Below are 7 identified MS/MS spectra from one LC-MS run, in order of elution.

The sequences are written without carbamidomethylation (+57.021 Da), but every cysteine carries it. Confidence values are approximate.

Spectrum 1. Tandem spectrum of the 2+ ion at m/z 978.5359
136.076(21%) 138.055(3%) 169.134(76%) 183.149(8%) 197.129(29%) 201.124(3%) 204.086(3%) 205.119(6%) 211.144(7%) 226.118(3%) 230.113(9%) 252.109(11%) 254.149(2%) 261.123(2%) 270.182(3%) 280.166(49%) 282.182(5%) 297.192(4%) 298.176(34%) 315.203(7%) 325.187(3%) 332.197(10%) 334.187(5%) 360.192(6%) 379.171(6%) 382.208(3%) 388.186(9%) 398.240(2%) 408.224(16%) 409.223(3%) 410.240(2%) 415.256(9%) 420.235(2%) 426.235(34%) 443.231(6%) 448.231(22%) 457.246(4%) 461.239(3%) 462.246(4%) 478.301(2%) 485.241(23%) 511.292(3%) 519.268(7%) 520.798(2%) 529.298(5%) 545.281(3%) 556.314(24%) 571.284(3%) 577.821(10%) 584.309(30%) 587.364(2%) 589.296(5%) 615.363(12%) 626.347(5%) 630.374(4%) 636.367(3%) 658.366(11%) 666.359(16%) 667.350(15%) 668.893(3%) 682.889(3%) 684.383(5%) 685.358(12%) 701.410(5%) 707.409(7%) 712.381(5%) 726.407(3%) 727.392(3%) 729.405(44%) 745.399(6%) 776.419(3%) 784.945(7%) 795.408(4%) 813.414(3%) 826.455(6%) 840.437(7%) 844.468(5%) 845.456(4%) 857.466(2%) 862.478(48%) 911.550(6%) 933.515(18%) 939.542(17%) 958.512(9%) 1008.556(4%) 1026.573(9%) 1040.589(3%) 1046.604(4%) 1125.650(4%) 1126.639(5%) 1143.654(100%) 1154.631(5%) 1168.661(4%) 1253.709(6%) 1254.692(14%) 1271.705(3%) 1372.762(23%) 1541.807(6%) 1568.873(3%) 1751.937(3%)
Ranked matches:
#1 (pyro)-QIYPVTQPLAPVHNPISV: almost certain, 99%
Explained intensity: 67%
Cleavages seen: 12 of 17
Measured neutral mass: 1955.057 Da
Residues whose order the peaks leave open: Q1-Y3, P11-V12, P15-I16, S17-V18
Fragment ions:
205.12	y(2)
415.26	y(4)
529.30	y(5)
666.36	y(6)
862.48	y(8)
933.52	y(9)
1046.60	y(10)
1143.65	y(11)
1271.71	y(12)
1372.76	y(13)
1568.87	y(15)
784.95	y(15)^2+
388.19	b(3)
485.24	b(4)
584.31	b(5)
685.36	b(6)
813.41	b(7)
1541.81	b(14)
1751.94	b(16)
511.29	y(5)-18
844.47	y(8)-18
845.46	y(8)-17
1125.65	y(11)-18
1253.71	y(12)-18
1254.69	y(12)-17
857.47	y(16)-18^2+
667.35	b(6)-18
795.41	b(7)-18
197.13	a(2)
360.19	a(3)
457.25	a(4)
556.31	a(5)
183.15	internal-PL-28
201.12	internal-VT
211.14	internal-PL
226.12	internal-QP
230.11	internal-TQ
252.11	internal-HN
261.12	internal-YP
280.17	internal-PVT-18
282.18	internal-PLA
298.18	internal-PVT
325.19	internal-NPI
334.19	internal-PVH
410.24	internal-QPLA
426.24	internal-PVTQ
448.23	internal-PVHN
461.24	internal-YPVT
462.25	internal-HNPI
478.30	internal-PLAPV
545.28	internal-PVHNP
615.36	internal-PLAPVH
658.37	internal-PVHNPI
136.08	Y immonium

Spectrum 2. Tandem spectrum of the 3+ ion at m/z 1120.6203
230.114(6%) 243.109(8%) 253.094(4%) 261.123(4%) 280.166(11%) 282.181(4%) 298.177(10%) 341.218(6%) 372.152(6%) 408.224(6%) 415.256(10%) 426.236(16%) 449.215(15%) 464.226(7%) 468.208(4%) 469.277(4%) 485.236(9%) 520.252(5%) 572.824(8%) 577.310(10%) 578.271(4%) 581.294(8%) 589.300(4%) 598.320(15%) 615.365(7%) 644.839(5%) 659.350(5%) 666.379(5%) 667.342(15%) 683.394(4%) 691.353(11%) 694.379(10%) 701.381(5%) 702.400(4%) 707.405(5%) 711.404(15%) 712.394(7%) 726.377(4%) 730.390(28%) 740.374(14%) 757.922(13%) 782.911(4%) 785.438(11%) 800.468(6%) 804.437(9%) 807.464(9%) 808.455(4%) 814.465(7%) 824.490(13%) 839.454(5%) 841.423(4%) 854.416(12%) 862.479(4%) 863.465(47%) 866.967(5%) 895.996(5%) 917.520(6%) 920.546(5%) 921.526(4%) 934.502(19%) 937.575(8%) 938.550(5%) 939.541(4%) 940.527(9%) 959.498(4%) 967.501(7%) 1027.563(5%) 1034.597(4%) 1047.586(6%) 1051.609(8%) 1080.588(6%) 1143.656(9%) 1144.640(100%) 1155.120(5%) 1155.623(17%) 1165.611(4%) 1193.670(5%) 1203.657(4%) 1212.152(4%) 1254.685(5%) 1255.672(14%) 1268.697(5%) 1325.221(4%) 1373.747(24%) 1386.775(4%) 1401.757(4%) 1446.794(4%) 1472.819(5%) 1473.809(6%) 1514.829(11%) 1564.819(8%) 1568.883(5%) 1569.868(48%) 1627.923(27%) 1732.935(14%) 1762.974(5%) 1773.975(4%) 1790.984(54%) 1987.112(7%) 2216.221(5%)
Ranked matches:
#1 LLNQELLLNPTHQIYPVTQPLAPVHN(deam)PISV: almost certain, 99%
Explained intensity: 73%
Cleavages seen: 19 of 29
Measured neutral mass: 3358.839 Da
Residues whose order the peaks leave open: L1-N3, P10-H12, T18-Q19, P23-V24, H25-N26, P27-V30
Fragment ions:
415.26	y(4)
667.34	y(6)
863.47	y(8)
934.50	y(9)
1047.59	y(10)
1144.64	y(11)
572.82	y(11)^2+
1373.75	y(13)
1472.82	y(14)
1569.87	y(15)
785.44	y(15)^2+
1732.94	y(16)
866.97	y(16)^2+
1155.12	y(21)^2+
1212.15	y(22)^2+
1268.70	y(23)^2+
1325.22	y(24)^2+
341.22	b(3)
469.28	b(4)
598.32	b(5)
711.40	b(6)
824.49	b(7)
937.58	b(8)
1051.61	b(9)
1386.78	b(12)
1514.83	b(13)
757.92	b(13)^2+
1627.92	b(14)
814.47	b(14)^2+
1790.98	b(15)
896.00	b(15)^2+
1987.11	b(17)
2216.22	b(19)
1254.69	y(12)-18
1255.67	y(12)-17
581.29	b(5)-17
694.38	b(6)-17
807.46	b(7)-17
920.55	b(8)-17
1034.60	b(9)-17
230.11	internal-TQ
243.11	internal-NQ
253.09	internal-HN(deam)
261.12	internal-YP
280.17	internal-PVT-18
282.18	internal-PLA
298.18	internal-PVT
372.15	internal-NQE
426.24	internal-LNPT
449.22	internal-PVHN(deam)
464.23	internal-PTHQ
485.24	internal-LNQE
577.31	internal-PTHQI
615.37	internal-PLAPVH
659.35	internal-PVHN(deam)PI
740.37	internal-PTHQIY

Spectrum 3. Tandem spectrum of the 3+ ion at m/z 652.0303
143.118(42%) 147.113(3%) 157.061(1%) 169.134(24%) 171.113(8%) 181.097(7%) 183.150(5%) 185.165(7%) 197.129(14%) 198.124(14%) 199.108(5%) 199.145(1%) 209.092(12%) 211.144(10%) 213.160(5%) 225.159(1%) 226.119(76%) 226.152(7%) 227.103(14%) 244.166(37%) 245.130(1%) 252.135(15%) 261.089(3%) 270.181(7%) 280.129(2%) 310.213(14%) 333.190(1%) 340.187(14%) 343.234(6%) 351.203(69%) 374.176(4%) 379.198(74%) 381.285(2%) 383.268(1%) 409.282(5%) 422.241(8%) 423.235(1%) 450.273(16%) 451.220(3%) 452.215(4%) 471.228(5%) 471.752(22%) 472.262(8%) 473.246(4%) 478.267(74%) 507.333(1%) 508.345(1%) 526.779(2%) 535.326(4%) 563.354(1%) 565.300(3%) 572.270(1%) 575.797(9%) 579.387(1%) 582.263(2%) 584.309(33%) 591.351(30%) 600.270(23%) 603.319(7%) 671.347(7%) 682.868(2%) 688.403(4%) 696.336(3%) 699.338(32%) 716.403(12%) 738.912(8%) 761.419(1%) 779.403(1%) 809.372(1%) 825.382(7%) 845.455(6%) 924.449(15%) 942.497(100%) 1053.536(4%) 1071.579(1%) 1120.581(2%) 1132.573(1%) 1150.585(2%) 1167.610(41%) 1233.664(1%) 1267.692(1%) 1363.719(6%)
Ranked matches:
#1 (pyro)-QPAVVLPVPQPEIMEVPK: almost certain, 99%
Explained intensity: 92%
Cleavages seen: 13 of 17
Measured neutral mass: 1953.069 Da
Residues whose order the peaks leave open: Q1-P2, P9-Q10, P11-E12, M14-E15
Fragment ions:
147.11	y(1)
244.17	y(2)
343.23	y(3)
603.32	y(5)
716.40	y(6)
942.50	y(8)
471.75	y(8)^2+
1167.61	y(10)
584.31	y(10)^2+
1363.72	y(12)
738.91	y(13)^2+
209.09	b(2)
280.13	b(3)
379.20	b(4)
478.27	b(5)
591.35	b(6)
688.40	b(7)
1053.54	y(9)-17
526.78	y(9)-18^2+
1150.59	y(10)-17
575.80	y(10)-17^2+
181.10	a(2)
252.14	a(3)
351.20	a(4)
450.27	a(5)
563.35	a(6)
143.12	internal-AV-28
169.13	internal-PV-28
171.11	internal-AV
183.15	internal-LP-28
185.17	internal-VL-28
197.13	internal-PV
198.12	internal-PQ-28
199.11	internal-PE-28
199.15	internal-VV
211.14	internal-LP
213.16	internal-VL
226.12	internal-PQ
227.10	internal-PE
245.13	internal-IM
261.09	internal-ME
270.18	internal-AVV
310.21	internal-VLP
340.19	internal-PEI
374.18	internal-EIM
383.27	internal-AVVL
409.28	internal-VVLP
422.24	internal-PVPQ
452.22	internal-PQPE
471.23	internal-PEIM
473.25	internal-IMEV
565.30	internal-PQPEI
600.27	internal-PEIME
696.34	internal-PQPEIM
699.34	internal-PEIMEV

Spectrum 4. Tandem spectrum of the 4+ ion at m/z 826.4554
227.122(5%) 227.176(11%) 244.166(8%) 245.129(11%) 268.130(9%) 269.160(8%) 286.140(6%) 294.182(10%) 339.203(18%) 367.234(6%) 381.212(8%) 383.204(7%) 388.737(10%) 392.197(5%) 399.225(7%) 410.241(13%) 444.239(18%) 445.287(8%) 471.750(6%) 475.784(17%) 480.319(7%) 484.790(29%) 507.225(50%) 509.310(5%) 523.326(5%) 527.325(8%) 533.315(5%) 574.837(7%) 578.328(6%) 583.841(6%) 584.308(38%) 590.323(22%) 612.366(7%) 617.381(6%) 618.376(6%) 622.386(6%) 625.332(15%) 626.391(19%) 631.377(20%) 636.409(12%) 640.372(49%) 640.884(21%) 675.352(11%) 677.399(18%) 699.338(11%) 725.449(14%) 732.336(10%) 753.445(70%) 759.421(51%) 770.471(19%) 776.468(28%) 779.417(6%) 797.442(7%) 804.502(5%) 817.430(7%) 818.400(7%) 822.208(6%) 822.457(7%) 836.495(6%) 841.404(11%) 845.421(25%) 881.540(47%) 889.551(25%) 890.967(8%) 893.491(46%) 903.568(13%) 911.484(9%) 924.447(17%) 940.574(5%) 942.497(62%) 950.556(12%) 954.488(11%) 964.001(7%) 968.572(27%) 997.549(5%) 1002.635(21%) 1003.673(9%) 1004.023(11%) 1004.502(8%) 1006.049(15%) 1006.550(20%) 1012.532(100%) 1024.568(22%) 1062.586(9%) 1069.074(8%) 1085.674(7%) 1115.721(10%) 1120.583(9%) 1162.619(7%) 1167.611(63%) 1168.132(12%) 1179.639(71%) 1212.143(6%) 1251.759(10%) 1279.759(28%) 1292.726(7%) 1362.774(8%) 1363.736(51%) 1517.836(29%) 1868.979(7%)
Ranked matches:
#1 GRVMPVLKSPTIPFFDPQIPKLTDLENLH: almost certain, 99%
Explained intensity: 55%
Cleavages seen: 17 of 28
Measured neutral mass: 3301.792 Da
Residues whose order the peaks leave open: G1-V3, P5-L7, F14-D16, P17-Q18, P20-K21, T23-D24, L25-E26, L28-H29
Fragment ions:
269.16	y(2)
383.20	y(3)
625.33	y(5)
841.40	y(7)
954.49	y(8)
1179.64	y(10)
590.32	y(10)^2+
1292.73	y(11)
1517.84	y(13)
759.42	y(13)^2+
964.00	y(16)^2+
1012.53	y(17)^2+
675.35	y(17)^3+
1069.07	y(18)^2+
1168.13	y(20)^2+
997.55	y(26)^3+
444.24	b(4)
753.45	b(7)
881.54	b(8)
968.57	b(9)
484.79	b(9)^2+
533.32	b(10)^2+
583.84	b(11)^2+
1279.76	b(12)
893.49	b(16)^2+
1006.05	b(18)^2+
1062.59	b(19)^2+
1162.62	y(10)-17
1004.02	y(17)-17^2+
950.56	b(9)-18
475.78	b(9)-18^2+
574.84	b(11)-18^2+
631.38	b(12)-18^2+
725.45	a(7)
940.57	a(9)
1251.76	a(12)
822.21	prec-17^4+
245.13	internal-PF
268.13	internal-SPT-18
286.14	internal-SPT
339.20	internal-PQI
392.20	internal-PFF
399.23	internal-SPTI
507.23	internal-PFFD
732.34	internal-PFFDPQ
822.46	prec-17^4+ M+1
1006.55	b(18)^2+ M+1
Likely co-fragmented peptide: ILPLAQPAVVLPVPQPEIMEVPK, 3+, precursor 826.82. Ions: b(2) 227.18, y(2) 244.17, b(6) 636.41, b(8) 804.50, b(9) 903.57, y(8) 942.50, b(10) 1002.64, b(11) 1115.72, y(10) 1167.61, y(12) 1363.74

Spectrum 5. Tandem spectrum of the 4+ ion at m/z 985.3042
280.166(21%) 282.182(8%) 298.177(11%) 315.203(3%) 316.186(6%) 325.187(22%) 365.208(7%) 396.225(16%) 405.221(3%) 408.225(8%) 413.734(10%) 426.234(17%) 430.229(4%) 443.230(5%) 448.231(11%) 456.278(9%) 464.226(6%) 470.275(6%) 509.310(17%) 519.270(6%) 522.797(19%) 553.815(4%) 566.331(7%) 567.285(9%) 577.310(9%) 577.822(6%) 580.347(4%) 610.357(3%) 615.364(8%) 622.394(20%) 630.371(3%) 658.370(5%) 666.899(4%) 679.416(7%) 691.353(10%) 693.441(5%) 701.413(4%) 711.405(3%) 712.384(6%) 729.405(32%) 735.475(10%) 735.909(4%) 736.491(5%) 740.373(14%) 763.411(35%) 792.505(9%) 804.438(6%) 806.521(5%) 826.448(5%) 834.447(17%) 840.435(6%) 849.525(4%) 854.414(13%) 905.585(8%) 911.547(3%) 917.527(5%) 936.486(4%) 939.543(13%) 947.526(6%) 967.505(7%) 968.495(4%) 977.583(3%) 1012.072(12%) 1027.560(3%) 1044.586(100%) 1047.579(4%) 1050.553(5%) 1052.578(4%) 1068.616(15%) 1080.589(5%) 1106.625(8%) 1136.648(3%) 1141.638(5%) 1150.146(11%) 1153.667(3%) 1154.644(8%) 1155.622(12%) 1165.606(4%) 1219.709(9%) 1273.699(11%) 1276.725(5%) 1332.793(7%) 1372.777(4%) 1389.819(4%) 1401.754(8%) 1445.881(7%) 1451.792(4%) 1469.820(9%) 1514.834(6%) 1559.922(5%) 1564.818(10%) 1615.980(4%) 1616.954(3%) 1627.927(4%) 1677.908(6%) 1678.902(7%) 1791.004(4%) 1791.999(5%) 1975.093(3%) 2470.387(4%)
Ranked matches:
#1 AVPVQALLLNQELLLNPTHQIYPVTQPLAPVHNPIS: almost certain, 98%
Explained intensity: 53%
Cleavages seen: 18 of 35
Measured neutral mass: 3937.188 Da
Residues whose order the peaks leave open: A1-A6, N10-E12, N16-I21, T25-Q26, P30-V31, P34-S36
Fragment ions:
316.19	y(3)
430.23	y(4)
567.29	y(5)
763.41	y(7)
834.45	y(8)
947.53	y(9)
1044.59	y(10)
522.80	y(10)^2+
1273.70	y(12)
1372.78	y(13)
1469.82	y(14)
566.33	b(6)
679.42	b(7)
792.51	b(8)
905.59	b(9)
1276.73	b(12)
1389.82	b(13)
1615.98	b(15)
1153.67	b(21)^2+
298.18	y(3)-18
1027.56	y(10)-17
1154.64	y(11)-18
1155.62	y(11)-17
577.82	y(11)-18^2+
1451.79	y(14)-18
1627.93	b(30)-18^2+
282.18	internal-PLA
325.19	internal-PVQ
396.23	internal-PVQA
426.23	internal-LNPT
448.23	internal-PVHN
464.23	internal-PTHQ
509.31	internal-PVQAL
577.31	internal-PTHQI
615.36	internal-PLAPVH
622.39	internal-PVQALL
658.37	internal-PVHNPI
740.37	internal-PTHQIY

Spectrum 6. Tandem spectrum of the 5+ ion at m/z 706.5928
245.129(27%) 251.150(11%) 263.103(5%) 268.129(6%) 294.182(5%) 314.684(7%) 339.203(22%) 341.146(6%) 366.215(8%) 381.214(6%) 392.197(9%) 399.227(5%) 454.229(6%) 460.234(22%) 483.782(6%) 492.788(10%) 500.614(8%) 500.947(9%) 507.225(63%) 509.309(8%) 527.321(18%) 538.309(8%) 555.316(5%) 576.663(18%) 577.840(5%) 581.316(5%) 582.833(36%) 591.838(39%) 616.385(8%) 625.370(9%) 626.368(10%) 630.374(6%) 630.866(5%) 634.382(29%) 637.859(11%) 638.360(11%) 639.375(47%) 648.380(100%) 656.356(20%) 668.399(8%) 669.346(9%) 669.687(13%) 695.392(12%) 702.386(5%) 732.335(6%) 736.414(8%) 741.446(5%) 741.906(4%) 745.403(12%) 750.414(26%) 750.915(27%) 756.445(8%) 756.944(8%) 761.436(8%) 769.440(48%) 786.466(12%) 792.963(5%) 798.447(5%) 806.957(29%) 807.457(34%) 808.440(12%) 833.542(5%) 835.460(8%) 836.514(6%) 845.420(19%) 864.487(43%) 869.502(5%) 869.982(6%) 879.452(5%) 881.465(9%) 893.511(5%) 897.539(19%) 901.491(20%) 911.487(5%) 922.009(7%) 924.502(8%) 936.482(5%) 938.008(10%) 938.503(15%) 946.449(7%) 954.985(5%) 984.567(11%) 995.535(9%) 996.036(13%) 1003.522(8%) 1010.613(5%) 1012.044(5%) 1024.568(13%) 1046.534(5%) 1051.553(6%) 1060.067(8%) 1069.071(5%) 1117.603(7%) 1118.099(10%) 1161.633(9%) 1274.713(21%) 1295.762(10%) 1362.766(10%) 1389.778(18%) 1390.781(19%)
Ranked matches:
#1 GRVM(ox)PVLKSPTIPFFDPQIPKLTDLENLHLP: almost certain, 99%
Explained intensity: 66%
Cleavages seen: 15 of 30
Measured neutral mass: 3527.928 Da
Residues whose order the peaks leave open: G1-M4, P5-V6, P10-T11, P17-I19, P20-L22, T23-D24, L25-L28, H29-P31
Fragment ions:
366.22	y(3)
835.46	y(7)
1051.55	y(9)
1389.78	y(12)
695.39	y(12)^2+
864.49	y(15)^2+
576.66	y(15)^3+
922.01	y(16)^2+
995.54	y(17)^2+
1069.07	y(18)^2+
1117.60	y(19)^2+
745.40	y(19)^3+
460.23	b(4)
656.36	b(6)
769.44	b(7)
897.54	b(8)
984.57	b(9)
492.79	b(9)^2+
591.84	b(11)^2+
1295.76	b(12)
648.38	b(12)^2+
901.49	b(16)^2+
1274.71	y(11)-18
637.86	y(11)-18^2+
638.36	y(11)-17^2+
806.96	y(14)-18^2+
807.46	y(14)-17^2+
1060.07	y(18)-18^2+
833.54	b(8)-64
483.78	b(9)-18^2+
582.83	b(11)-18^2+
639.38	b(12)-18^2+
761.44	b(14)-18^2+
741.45	a(7)
245.13	internal-PF
251.15	internal-LH
263.10	internal-FD
339.20	internal-PQI
341.15	internal-DPQ
392.20	internal-PFF
399.23	internal-SPTI
454.23	internal-DPQI
507.23	internal-PFFD
555.32	internal-PKLTD
668.40	internal-PKLTDL
732.34	internal-PFFDPQ
996.04	y(17)^2+ M+1
1118.10	y(19)^2+ M+1
1390.78	y(12) M+1

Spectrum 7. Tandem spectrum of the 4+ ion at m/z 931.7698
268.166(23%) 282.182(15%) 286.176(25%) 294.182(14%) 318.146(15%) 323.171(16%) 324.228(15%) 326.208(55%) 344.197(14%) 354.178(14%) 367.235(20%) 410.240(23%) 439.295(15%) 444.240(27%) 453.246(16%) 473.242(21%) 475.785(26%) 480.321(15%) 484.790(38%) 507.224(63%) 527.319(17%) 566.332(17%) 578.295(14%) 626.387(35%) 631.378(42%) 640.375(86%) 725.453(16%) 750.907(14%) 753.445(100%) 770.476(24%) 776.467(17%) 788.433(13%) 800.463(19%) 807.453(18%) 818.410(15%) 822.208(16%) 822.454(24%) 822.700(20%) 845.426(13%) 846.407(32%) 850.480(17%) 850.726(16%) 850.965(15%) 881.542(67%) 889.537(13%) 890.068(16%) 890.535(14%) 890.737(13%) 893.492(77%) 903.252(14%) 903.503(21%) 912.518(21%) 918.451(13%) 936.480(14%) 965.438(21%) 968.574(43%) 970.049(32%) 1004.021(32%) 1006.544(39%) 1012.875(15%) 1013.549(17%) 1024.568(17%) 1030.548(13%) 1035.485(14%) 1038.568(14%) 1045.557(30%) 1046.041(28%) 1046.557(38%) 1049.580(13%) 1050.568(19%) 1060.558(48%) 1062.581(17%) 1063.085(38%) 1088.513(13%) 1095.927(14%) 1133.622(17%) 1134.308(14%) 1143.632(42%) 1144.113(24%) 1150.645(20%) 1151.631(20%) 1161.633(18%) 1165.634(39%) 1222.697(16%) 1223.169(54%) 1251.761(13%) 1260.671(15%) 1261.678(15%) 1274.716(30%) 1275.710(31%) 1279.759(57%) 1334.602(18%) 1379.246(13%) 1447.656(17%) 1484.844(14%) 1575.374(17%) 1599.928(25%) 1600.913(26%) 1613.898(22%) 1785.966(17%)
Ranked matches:
#1 GRVMPVLKSPTIPFFDPQ(deam)IPKLTDLENLHLPLP: highly likely, 90%
Explained intensity: 44%
Cleavages seen: 11 of 32
Measured neutral mass: 3723.050 Da
Residues whose order the peaks leave open: G1-M4, P5-L7, P10-I12, P13-D16, P17-Q18, P20-L22, T23-H29, P31-P33
Fragment ions:
326.21	y(3)
439.30	y(4)
1261.68	y(11)
1599.93	y(14)
800.46	y(14)^2+
970.05	y(17)^2+
1223.17	y(21)^2+
444.24	b(4)
753.45	b(7)
881.54	b(8)
968.57	b(9)
484.79	b(9)^2+
1279.76	b(12)
640.38	b(12)^2+
1785.97	b(16)
893.49	b(16)^2+
1006.54	b(18)^2+
1063.09	b(19)^2+
1095.93	b(29)^3+
1133.62	b(30)^3+
1484.84	y(13)-18
912.52	y(16)-18^2+
1165.63	y(20)-18^2+
475.79	b(9)-18^2+
631.38	b(12)-18^2+
725.45	a(7)
1251.76	a(12)
324.23	internal-LPL
507.22	internal-PFFD

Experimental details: Sample: Homo sapiens. Recorded for this sample: material: breast milk. These are HCD spectra.